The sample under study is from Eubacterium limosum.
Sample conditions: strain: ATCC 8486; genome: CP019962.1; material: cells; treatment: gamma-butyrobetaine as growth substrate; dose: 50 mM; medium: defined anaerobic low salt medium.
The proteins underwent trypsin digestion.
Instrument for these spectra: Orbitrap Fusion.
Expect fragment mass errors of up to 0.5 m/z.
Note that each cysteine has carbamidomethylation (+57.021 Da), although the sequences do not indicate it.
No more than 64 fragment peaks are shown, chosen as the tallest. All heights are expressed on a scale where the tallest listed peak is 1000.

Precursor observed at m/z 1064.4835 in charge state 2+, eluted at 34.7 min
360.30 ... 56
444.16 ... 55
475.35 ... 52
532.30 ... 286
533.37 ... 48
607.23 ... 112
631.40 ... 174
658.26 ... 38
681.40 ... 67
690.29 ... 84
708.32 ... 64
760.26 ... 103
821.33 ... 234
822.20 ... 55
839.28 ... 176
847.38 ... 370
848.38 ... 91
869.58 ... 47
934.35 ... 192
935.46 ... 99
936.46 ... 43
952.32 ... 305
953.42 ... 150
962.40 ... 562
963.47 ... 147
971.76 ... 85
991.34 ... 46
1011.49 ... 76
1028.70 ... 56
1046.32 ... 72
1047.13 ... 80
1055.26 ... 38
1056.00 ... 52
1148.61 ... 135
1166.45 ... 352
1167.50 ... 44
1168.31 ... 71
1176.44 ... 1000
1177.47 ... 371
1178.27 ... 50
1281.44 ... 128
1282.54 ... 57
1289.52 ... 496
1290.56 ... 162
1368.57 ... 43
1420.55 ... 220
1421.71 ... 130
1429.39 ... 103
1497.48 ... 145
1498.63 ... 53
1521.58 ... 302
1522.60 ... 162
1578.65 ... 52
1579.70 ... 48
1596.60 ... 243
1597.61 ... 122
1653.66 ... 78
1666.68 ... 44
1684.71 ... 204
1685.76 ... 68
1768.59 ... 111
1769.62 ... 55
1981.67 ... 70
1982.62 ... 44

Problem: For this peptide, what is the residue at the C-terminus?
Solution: Lysine, i.e. K.

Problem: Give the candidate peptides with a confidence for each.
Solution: GEWAYTMIDVDSEVGDNVK (prob. 99%)

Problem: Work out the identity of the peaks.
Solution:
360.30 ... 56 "y3"
444.16 ... 55 "b4"
475.35 ... 52 "y4"
532.30 ... 286 "y5"
533.37 ... 48 "y5 isotope"
607.23 ... 112 "b5"
631.40 ... 174 "y6"
658.26 ... 38 "?"
681.40 ... 67 "?"
690.29 ... 84 "b6-H2O"
708.32 ... 64 "b6"
760.26 ... 103 "y7"
821.33 ... 234 "b7-H2O"
822.20 ... 55 "?"
839.28 ... 176 "b7"
847.38 ... 370 "y8"
848.38 ... 91 "y8 isotope"
869.58 ... 47 "?"
934.35 ... 192 "b8-H2O"
935.46 ... 99 "b8-H2O isotope"
936.46 ... 43 "?"
952.32 ... 305 "b8"
953.42 ... 150 "b8 isotope"
962.40 ... 562 "y9"
963.47 ... 147 "y9 isotope"
971.76 ... 85 "y17++"
991.34 ... 46 "?"
1011.49 ... 76 "?"
1028.70 ... 56 "?"
1046.32 ... 72 "?"
1047.13 ... 80 "?"
1055.26 ... 38 "?"
1056.00 ... 52 "?"
1148.61 ... 135 "?"
1166.45 ... 352 "b10"
1167.50 ... 44 "b10 isotope"
1168.31 ... 71 "?"
1176.44 ... 1000 "y11"
1177.47 ... 371 "y11 isotope"
1178.27 ... 50 "?"
1281.44 ... 128 "b11"
1282.54 ... 57 "b11 isotope"
1289.52 ... 496 "y12"
1290.56 ... 162 "y12 isotope"
1368.57 ... 43 "b12"
1420.55 ... 220 "y13"
1421.71 ... 130 "y13 isotope"
1429.39 ... 103 "?"
1497.48 ... 145 "b13"
1498.63 ... 53 "b13 isotope"
1521.58 ... 302 "y14"
1522.60 ... 162 "y14 isotope"
1578.65 ... 52 "b14-H2O"
1579.70 ... 48 "b14-H2O isotope"
1596.60 ... 243 "b14"
1597.61 ... 122 "b14 isotope"
1653.66 ... 78 "b15"
1666.68 ... 44 "y15-H2O"
1684.71 ... 204 "y15"
1685.76 ... 68 "y15 isotope"
1768.59 ... 111 "b16"
1769.62 ... 55 "b16 isotope"
1981.67 ... 70 "b18"
1982.62 ... 44 "b18 isotope"